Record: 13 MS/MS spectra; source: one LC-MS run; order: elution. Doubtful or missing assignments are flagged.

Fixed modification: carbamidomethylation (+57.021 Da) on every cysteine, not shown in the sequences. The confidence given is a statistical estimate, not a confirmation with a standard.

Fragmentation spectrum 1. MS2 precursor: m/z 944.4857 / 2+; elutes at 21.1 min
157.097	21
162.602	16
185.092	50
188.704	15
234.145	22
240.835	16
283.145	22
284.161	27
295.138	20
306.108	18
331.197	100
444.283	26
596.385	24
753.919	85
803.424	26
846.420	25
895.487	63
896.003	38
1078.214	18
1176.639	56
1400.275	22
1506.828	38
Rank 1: SPVPSQQAS[+79.9663]PKKELPSK
P(correct): 0.80
Not ruled out: SPVPS[+79.9663]QQASPKKELPSK (0.10)
The doubt is over which residue is modified.
Marked peaks for the first candidate: a2 at 157.097; b2 at 185.092; y2 at 234.145; b3 at 284.161; y3 at 331.197; y4 at 444.283; y14-H3PO4^2 at 753.919; precursor-H3PO4^2 at 895.487; y14-H3PO4 at 1506.828

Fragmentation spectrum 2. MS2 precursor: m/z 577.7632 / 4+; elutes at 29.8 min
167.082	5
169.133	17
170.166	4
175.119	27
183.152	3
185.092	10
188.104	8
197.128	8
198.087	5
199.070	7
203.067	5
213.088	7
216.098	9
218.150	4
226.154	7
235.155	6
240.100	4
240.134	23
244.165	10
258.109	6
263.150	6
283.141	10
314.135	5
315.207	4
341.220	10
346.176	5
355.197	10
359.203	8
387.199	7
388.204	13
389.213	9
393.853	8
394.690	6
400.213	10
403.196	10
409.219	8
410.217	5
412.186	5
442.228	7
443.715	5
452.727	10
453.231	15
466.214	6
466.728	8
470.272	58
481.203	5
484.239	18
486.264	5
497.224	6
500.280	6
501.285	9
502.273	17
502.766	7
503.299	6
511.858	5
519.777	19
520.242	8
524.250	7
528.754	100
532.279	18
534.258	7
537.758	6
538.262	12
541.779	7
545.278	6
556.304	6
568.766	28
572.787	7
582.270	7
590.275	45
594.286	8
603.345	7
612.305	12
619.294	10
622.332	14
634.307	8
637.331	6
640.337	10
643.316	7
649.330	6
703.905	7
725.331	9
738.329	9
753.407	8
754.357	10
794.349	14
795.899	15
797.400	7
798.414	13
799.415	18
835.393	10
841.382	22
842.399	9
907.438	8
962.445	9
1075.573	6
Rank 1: VPSAPGQES[+79.9663]PVPDTKST[+79.9663]PPTR
P(correct): 0.50
Not ruled out: VPSAPGQES[+79.9663]PVPDTKS[+79.9663]TPPTR (0.35); none of these (0.15)
The doubt is over which residue is modified.
Marked peaks for the first candidate: a2 at 169.133; y1 at 175.119; b2 at 197.128; PGQ internal at 283.141; PDT internal at 314.135; b4 at 355.197; y10^3 at 393.853; PGQE internal at 412.186; PDTK internal at 442.228; y4 at 470.272; y8^2 at 484.239; PSAPGQ internal at 538.262; y10^2 at 590.275; b7 at 637.331; y6-H3PO4 at 640.337; y6 at 738.329; b9-H3PO4 at 835.393

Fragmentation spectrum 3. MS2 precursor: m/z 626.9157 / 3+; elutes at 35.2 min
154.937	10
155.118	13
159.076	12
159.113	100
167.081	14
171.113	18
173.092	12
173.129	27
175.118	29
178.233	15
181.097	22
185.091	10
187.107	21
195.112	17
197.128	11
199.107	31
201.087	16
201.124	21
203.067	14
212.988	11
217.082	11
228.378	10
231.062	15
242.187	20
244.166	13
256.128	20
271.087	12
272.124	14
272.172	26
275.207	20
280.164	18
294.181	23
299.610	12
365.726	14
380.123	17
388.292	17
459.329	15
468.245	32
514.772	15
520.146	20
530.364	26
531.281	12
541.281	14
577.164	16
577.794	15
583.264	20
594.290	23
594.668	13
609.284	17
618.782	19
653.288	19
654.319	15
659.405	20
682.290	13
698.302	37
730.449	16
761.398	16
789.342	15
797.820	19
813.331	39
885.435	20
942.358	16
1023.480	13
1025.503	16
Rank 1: SVPTVDS[+79.9663]GNEDDDSSFK
P(correct): 0.55
Not ruled out: SVPT[+79.9663]VDSGNEDDDSSFK (0.30); none of these (0.15)
The doubt is over which residue is modified.
Marked peaks for the first candidate: a2 at 159.113; b2 at 187.107; y2 at 294.181; y4 at 468.245; y5 at 583.264; y6 at 698.302; y15-H3PO4^2 at 797.820; y7 at 813.331; y8 at 942.358

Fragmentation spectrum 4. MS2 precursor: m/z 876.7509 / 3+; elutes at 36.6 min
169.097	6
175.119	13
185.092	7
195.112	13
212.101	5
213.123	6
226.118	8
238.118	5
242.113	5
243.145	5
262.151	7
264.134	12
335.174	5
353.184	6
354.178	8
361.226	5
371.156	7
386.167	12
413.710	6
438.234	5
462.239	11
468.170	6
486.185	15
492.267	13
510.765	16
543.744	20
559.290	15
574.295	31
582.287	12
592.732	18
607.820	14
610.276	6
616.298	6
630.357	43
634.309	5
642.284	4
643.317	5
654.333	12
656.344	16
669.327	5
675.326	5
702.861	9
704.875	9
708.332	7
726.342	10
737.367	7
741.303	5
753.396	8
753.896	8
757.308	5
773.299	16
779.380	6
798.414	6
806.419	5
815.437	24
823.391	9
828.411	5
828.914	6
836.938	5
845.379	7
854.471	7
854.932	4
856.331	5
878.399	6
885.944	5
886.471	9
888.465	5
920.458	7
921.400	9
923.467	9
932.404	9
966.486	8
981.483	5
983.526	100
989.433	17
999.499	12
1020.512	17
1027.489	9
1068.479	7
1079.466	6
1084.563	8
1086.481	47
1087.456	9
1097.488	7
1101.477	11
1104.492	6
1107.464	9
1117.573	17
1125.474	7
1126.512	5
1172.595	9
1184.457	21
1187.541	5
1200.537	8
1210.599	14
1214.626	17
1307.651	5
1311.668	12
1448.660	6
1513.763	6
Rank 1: SSGAT[+79.9663]PVSGPPPPSASSTPAGQPTAVSR
P(correct): 0.45
Not ruled out: S[+79.9663]SGATPVSGPPPPSASSTPAGQPTAVSR (0.30); SS[+79.9663]GATPVSGPPPPSASSTPAGQPTAVSR (0.10); none of these (0.15)
The doubt is over which residue is modified.
Marked peaks for the first candidate: y1 at 175.119; PAG internal at 226.118; SGP internal at 242.113; y2 at 262.151; PPSA internal at 353.184; PAGQ internal at 354.178; b5-H3PO4 at 386.167; PVSGP internal at 438.234; y10^2 at 492.267; b7-H3PO4 at 582.287; y6 at 630.357; b9-H3PO4 at 726.342; y8-NH3 at 798.414; y8 at 815.437; b10-H3PO4 at 823.391; y9 at 886.471; y10 at 983.526; y14-H2O at 1311.668; y16 at 1513.763

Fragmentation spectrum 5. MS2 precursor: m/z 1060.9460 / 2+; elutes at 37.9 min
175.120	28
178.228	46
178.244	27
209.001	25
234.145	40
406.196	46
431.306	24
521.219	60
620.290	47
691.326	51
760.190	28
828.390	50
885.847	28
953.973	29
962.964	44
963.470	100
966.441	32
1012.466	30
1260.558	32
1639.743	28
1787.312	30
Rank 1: SAKS[+79.9663]EESLT[+79.9663]SLHAVDGDSK
P(correct): 0.10
Not ruled out: SAKS[+79.9663]EES[+79.9663]LTSLHAVDGDSK (0.10); S[+79.9663]AKSEES[+79.9663]LTSLHAVDGDSK (0.10); S[+79.9663]AKSEESLT[+79.9663]SLHAVDGDSK (0.10); none of these (0.60)
The doubt is over which residue is modified.
Marked peaks for the first candidate: y2 at 234.145; y4 at 406.196; y5 at 521.219; y6 at 620.290; y7 at 691.326; y8 at 828.390

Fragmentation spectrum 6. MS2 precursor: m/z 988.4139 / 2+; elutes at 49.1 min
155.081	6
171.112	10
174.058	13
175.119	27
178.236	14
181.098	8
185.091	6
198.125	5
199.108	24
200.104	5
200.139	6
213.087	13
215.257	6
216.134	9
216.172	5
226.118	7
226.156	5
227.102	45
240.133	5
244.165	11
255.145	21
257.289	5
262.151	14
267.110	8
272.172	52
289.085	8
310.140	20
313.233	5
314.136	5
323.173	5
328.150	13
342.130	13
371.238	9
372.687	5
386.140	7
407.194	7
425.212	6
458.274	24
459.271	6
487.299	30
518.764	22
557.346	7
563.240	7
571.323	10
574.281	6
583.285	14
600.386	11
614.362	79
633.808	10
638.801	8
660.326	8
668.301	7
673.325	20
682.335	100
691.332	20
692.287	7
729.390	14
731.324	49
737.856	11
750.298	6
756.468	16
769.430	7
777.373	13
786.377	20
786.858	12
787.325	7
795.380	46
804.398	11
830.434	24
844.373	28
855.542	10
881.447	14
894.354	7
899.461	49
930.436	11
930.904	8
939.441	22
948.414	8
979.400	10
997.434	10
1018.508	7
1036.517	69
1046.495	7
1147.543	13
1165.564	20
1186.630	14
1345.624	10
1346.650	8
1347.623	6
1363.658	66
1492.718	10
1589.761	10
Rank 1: [+42.0106]-MDPEPTEHS[+79.9663]TDGVSVPR
P(correct): 0.98
Not ruled out: n/a
Modifications: acetylation on the N-terminus and phosphorylation on S9
Marked peaks: PT-CO internal at 171.112; b1 at 174.058; y1 at 175.119; PT-H2O internal at 181.098; DP-CO internal at 185.091; PT internal at 199.108; DP internal at 213.087; PE internal at 227.102; y2-NH3 at 255.145; EH internal at 267.110; y2 at 272.172; b2 at 289.085; EPT-H2O internal at 310.140; EPT internal at 328.150; DPE internal at 342.130; y3 at 371.238; b3 at 386.140; y4 at 458.274; y10-H3PO4^2 at 518.764; y5 at 557.346; y11-H3PO4^2 at 583.285; y6 at 614.362; y12-H3PO4^2 at 633.808; y13-H3PO4^2 at 682.335; y7 at 729.390; y13^2 at 731.324; y14-NH3^2 at 787.325; y15-H3PO4^2 at 795.380; y8 at 830.434; y15^2 at 844.373; y9-H3PO4 at 899.461; b8 at 979.400; y9 at 997.434; y10-H3PO4 at 1036.517; y11-H3PO4 at 1165.564; y13-H3PO4 at 1363.658; y14-H3PO4 at 1492.718; y15-H3PO4 at 1589.761

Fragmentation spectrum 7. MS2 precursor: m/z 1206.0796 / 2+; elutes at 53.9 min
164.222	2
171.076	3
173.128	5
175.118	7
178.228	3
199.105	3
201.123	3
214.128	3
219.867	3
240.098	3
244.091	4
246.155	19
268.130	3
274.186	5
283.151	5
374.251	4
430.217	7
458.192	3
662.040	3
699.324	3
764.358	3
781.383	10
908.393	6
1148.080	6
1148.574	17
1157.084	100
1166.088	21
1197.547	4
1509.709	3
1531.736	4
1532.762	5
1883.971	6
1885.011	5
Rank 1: RGS[+79.9663]FPLAASGPAQAAPAPPPEDAR
P(correct): 0.90
Not ruled out: n/a
Modifications: phosphorylation on S3
Marked peaks: y1 at 175.118; b2 at 214.128; y2 at 246.155; b3-H3PO4 at 283.151; b4-H3PO4 at 430.217; y7-NH3 at 764.358; y7 at 781.383; precursor-H3PO4^2 at 1157.084; precursor-NH3^2 at 1197.547; y16 at 1531.736; y20 at 1883.971

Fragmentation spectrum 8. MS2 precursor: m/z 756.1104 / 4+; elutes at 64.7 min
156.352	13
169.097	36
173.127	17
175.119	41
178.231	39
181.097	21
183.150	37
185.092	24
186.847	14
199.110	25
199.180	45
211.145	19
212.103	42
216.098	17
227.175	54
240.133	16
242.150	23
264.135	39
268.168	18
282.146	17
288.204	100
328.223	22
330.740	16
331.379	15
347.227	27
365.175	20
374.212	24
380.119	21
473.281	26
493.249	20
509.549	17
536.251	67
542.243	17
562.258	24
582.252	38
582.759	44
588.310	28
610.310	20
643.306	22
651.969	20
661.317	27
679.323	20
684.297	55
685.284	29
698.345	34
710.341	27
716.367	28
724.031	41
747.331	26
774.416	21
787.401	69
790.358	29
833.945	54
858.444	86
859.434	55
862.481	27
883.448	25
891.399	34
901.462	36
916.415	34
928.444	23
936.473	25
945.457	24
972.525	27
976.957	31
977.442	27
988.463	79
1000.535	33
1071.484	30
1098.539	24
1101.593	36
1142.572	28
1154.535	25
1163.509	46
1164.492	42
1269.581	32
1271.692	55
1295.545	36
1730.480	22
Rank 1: LLTPNPGYGTQVGTSPAPTT[+79.9663]PTEEEDLR
P(correct): 0.90
Not ruled out: n/a
Modifications: phosphorylation on T20
Marked peaks: y1 at 175.119; a2 at 199.180; b2 at 227.175; y2 at 288.204; b3 at 328.223; y9-H3PO4^2 at 536.251; y5-H2O at 643.306; y5 at 661.317; y11^2 at 684.297; y6 at 790.358; y7 at 891.399; y8 at 988.463; y9-H3PO4 at 1071.484

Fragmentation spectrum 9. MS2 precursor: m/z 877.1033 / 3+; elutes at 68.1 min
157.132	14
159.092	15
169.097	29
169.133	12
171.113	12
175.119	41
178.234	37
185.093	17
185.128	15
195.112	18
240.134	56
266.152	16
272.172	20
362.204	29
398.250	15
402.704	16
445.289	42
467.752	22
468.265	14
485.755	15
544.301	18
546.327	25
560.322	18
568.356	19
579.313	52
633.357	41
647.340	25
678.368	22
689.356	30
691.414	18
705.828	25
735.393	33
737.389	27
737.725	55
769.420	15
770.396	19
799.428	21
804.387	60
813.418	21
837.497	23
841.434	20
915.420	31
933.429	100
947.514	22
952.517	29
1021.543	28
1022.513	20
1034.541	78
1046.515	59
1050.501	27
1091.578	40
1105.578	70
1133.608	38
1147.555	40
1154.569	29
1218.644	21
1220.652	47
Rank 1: RLQLGS[+79.9663]SLDSSNASVSSNLSLASQK
P(correct): 0.50
Not ruled out: RLQLGSS[+79.9663]LDSSNASVSSNLSLASQK (0.35)
The doubt is over which residue is modified.
Marked peaks for the first candidate: y3 at 362.204; b3 at 398.250; y5 at 546.327; b5 at 568.356; y6 at 633.357; b7-H2O at 804.387; b8-H3PO4 at 837.497; b18-H2O^2 at 933.429; y9 at 947.514; b9-H3PO4 at 952.517; y10 at 1034.541; b9 at 1050.501; y11 at 1133.608; y12 at 1220.652

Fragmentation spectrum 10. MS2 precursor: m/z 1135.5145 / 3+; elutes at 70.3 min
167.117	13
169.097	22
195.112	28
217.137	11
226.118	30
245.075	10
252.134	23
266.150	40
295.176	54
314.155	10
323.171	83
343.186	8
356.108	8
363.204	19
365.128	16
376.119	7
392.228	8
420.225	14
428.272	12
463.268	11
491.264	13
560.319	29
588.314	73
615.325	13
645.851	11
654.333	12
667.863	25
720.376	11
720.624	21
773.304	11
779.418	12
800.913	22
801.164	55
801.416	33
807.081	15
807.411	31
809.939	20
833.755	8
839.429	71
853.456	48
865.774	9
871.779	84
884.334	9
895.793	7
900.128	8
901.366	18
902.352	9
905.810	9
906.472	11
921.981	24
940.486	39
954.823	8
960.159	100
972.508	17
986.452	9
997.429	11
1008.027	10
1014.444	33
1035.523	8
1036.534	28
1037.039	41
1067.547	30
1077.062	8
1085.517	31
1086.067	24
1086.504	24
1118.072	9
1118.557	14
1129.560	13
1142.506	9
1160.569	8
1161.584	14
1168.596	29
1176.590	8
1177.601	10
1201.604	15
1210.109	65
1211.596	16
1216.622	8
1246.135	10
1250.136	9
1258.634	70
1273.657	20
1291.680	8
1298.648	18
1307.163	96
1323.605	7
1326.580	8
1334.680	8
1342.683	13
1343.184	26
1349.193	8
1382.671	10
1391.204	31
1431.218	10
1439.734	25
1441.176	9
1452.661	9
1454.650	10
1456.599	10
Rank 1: MLS[+79.9663]VQCATPS[+79.9663]PPTSPASPTPPVNPLSSDRPR
P(correct): 0.25
Not ruled out: MLS[+79.9663]VQCAT[+79.9663]PSPPTSPASPTPPVNPLSSDRPR (0.15); MLSVQCAT[+79.9663]PS[+79.9663]PPTSPASPTPPVNPLSSDRPR (0.10); none of these (0.50)
The doubt is over which residue is modified.
Marked peaks for the first candidate: a2 at 217.137; b3-H3PO4 at 314.155; y3 at 428.272; y12^2 at 667.863; y15-H2O^2 at 801.416; y20^2 at 1037.039; y21-NH3^2 at 1077.062; y22-NH3^2 at 1160.569; y23-H3PO4^2 at 1168.596; y26-H3PO4^2 at 1334.680

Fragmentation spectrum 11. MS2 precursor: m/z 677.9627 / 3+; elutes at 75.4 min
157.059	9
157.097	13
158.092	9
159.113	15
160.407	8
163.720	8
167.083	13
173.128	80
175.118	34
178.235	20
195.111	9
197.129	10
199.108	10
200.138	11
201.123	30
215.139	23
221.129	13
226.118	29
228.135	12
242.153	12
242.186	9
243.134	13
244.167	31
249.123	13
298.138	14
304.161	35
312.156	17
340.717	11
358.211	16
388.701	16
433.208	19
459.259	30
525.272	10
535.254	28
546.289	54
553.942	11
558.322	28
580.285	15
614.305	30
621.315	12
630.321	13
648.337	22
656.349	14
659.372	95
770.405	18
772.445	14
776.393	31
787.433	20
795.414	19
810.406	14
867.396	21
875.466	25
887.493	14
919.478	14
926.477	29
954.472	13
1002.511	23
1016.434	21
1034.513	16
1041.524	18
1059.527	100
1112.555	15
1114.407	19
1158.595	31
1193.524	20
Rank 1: SLDS[+79.9663]LDKCDMQILEER
P(correct): 0.95
Not ruled out: n/a
Modifications: phosphorylation on S4
Marked peaks: y1-NH3 at 158.092; a2 at 173.128; y1 at 175.118; b2 at 201.123; b3-H2O at 298.138; y2 at 304.161; y3 at 433.208; y4 at 546.289; y5 at 659.372; y6-NH3 at 770.405; y6 at 787.433; y14-H3PO4^2 at 867.396; b9-H3PO4 at 1016.434; b9 at 1114.407; y9 at 1193.524

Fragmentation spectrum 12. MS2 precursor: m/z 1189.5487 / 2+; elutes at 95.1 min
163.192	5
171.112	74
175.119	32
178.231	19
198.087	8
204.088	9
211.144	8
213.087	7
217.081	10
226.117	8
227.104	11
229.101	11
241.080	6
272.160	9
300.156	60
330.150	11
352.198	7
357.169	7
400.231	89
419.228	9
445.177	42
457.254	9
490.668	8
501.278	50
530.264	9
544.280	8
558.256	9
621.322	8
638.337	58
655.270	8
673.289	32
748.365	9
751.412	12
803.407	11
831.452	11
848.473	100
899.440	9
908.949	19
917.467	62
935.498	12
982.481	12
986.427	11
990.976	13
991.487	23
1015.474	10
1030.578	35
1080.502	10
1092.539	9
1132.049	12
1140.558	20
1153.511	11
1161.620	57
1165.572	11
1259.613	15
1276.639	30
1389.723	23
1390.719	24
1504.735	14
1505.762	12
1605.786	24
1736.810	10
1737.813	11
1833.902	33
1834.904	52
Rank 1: GLEFPMTDLDMLS[+79.9663]PIHTPQR
P(correct): 0.99
Not ruled out: n/a
Modifications: phosphorylation on S13
Marked peaks: b2 at 171.112; y1 at 175.119; PI internal at 211.144; TD internal at 217.081; PQ internal at 226.117; PM internal at 229.101; a3 at 272.160; b3 at 300.156; PMT internal at 330.150; IHT internal at 352.198; y3 at 400.231; PMTD internal at 445.177; y4 at 501.278; b5 at 544.280; PMTDL internal at 558.256; y5 at 638.337; PMTDLD internal at 673.289; y14-H3PO4^2 at 803.407; y7-NH3 at 831.452; y7 at 848.473; y8 at 1015.474; y9-H3PO4 at 1030.578; precursor-H3PO4^2 at 1140.558; y10-H3PO4 at 1161.620; y11-H3PO4 at 1276.639; y12-H3PO4 at 1389.723; y12-H3PO4+i at 1390.719; y16-H3PO4 at 1833.902; y16-H3PO4+i at 1834.904

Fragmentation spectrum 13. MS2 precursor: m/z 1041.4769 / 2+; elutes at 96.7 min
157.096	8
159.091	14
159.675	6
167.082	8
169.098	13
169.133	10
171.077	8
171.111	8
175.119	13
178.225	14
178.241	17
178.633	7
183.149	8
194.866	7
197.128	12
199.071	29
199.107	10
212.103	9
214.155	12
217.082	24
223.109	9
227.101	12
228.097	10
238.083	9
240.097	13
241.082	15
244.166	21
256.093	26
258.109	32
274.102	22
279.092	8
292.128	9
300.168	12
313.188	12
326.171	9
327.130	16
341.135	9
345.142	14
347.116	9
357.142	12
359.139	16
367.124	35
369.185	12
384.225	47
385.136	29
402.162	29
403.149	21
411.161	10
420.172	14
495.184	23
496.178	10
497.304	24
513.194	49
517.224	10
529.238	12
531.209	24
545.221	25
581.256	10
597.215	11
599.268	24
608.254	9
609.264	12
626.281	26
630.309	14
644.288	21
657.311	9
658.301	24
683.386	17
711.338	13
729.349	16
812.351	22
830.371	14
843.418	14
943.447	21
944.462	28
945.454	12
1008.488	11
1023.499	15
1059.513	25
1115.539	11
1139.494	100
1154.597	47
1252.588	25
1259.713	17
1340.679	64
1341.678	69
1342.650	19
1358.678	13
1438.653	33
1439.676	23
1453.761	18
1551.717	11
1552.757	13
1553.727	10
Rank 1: EGSEQIWLPTCWLAS[+79.9663]PK
P(correct): 0.98
Not ruled out: n/a
Modifications: phosphorylation on S15
Marked peaks: imm(W) at 159.091; PT-CO internal at 171.111; SE-H2O internal at 199.071; PT internal at 199.107; SE internal at 217.082; EQ-H2O internal at 240.097; y2 at 244.166; b3-H2O at 256.093; EQ internal at 258.109; b3 at 274.102; IW internal at 300.168; y3-H3PO4 at 313.188; SEQ-H2O internal at 327.130; SEQ internal at 345.142; CW internal at 347.116; PTC internal at 359.139; y4-H3PO4 at 384.225; b4-H2O at 385.136; GSEQ internal at 402.162; b4 at 403.149; y3 at 411.161; y5-H3PO4 at 497.304; b5-H2O at 513.194; b5 at 531.209; PTCW internal at 545.221; b6-H2O at 626.281; b6 at 644.288; PTCWL internal at 658.301; y6-H3PO4 at 683.386; b7-H2O at 812.351; b7 at 830.371; y7-H3PO4 at 843.418; b8 at 943.447; y8-H3PO4 at 944.462; y9 at 1139.494; y10-H3PO4 at 1154.597; y10 at 1252.588; y11-H3PO4 at 1340.679; y11-H3PO4+i at 1341.678; y11 at 1438.653; y12-H3PO4 at 1453.761; y12 at 1551.717

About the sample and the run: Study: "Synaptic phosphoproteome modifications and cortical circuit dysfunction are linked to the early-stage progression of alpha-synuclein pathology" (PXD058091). The origin of the sample is Mus musculus. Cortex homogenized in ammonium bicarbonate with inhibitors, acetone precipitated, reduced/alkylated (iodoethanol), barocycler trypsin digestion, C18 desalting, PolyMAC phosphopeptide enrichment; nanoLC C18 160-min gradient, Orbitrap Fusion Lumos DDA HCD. Sample conditions: strain: C57; material: sensorimotor cortex homogenate; treatment: alpha-synuclein preformed fibrils; time: 3 months post-injection; extract: phosphopeptide enrichment (PolyMAC). Proteolysis was carried out with trypsin. Instrument: Orbitrap Fusion Lumos (fragmentation by HCD).